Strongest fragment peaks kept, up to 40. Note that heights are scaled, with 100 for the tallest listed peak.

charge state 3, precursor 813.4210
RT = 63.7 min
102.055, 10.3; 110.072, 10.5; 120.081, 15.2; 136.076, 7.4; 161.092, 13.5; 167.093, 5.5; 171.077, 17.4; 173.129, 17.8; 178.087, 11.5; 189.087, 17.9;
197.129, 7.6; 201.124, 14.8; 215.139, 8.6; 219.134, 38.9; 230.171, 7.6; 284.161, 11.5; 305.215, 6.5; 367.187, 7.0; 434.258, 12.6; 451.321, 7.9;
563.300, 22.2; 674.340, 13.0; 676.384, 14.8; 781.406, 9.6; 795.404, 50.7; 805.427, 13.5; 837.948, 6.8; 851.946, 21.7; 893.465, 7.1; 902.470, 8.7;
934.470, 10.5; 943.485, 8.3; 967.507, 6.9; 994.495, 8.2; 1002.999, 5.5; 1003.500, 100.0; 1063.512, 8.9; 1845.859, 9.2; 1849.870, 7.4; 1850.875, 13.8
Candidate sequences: {"(tmtpro)-EELEEEQRIELTSDLTSL": 0.99}
PTMs: a TMTpro tag on the N-terminus | Calculated monoisotopic mass: 2437.2396 Da | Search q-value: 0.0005
Peaks accounted for: 102.055 [E immonium]; 161.092 [int(TS-CO)]; 171.077 [int(TS-H2O)]; 189.087 [int(TS)]; 197.129 [int(LT-H2O)]; 201.124 [y2-H2O]; 215.139 [int(LT)]; 219.134 [y2]; 305.215 [whole tag]; 434.258 [b1]; 563.300 [b2]; 674.340 [b8²⁺]; 676.384 [b3]; 795.404 [b10²⁺]; 805.427 [b4]; 851.946 [b11²⁺]; 893.465 [b12-H2O²⁺]; 902.470 [b12²⁺]; 934.470 [b5]; 994.495 [b14-H2O²⁺]; 1002.999 [y17²⁺]; 1003.500 [b14²⁺]; 1063.512 [b6]

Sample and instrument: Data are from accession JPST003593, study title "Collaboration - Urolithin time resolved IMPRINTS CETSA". The biological source of the sample is Homo sapiens. The sample: strain: HEK293; material: cells; fraction: 18. Protein cleavage by trypsin. Spectra were acquired by HCD fragmentation; the instrument was Q Exactive.